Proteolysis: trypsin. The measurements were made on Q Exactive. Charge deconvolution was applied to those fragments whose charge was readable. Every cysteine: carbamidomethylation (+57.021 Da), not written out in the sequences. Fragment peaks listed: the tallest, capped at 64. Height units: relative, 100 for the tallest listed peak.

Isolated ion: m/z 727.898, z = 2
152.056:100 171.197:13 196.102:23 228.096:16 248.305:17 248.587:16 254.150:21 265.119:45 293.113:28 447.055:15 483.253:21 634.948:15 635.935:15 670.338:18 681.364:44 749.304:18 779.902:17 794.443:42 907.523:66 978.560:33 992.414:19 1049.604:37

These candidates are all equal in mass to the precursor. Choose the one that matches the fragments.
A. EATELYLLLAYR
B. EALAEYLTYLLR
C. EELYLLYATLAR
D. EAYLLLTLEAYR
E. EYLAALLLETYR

Candidate E. Number of matched b and y ions: 0 for A, 0 for B, 0 for C, 1 for D and 6 for E.

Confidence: almost certain, 99%
Fragment matches: 265.119 is a2, 293.113 is b2, 681.364 is y5, 794.443 is y6, 907.523 is y7, 978.560 is y8, 1049.604 is y9